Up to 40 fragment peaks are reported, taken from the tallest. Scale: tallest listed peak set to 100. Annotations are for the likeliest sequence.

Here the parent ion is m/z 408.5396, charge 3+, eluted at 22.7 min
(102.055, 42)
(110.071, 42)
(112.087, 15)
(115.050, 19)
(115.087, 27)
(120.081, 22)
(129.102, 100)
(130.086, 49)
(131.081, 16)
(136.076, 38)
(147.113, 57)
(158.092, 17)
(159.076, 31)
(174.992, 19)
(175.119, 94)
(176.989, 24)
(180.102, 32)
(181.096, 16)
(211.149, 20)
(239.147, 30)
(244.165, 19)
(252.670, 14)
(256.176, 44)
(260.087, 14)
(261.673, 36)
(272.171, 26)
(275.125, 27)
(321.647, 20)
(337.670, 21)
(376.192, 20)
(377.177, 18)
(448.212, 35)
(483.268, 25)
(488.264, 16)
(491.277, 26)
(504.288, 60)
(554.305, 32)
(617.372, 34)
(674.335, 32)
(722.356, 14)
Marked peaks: 112.09 immonium R-NH3 | 129.10 y1-H2O | 130.09 y1-NH3 | 147.11 y1 | 488.26 y9^2 | 504.29 y4 | 617.37 y5
Peptide: M(ox)TSGDVLSNRK, probability 90%
PTMs: oxidation on M1 | Chemical formula: C48H86N16O19S | Monoisotopic mass: 1222.5976 Da | Share of listed intensity explained: 27% | Species: Homo sapiens | Stretches of unproven order: M1-T2, S3-V6, S8-R10

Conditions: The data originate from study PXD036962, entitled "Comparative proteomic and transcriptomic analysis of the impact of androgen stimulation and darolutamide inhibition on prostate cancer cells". The sample was taken from Homo sapiens. Experimental condition: strain: VCaP; material: prostate cancer cell line. The protein sample was treated with trypsin for digestion. Measured on Q Exactive Plus (HCD).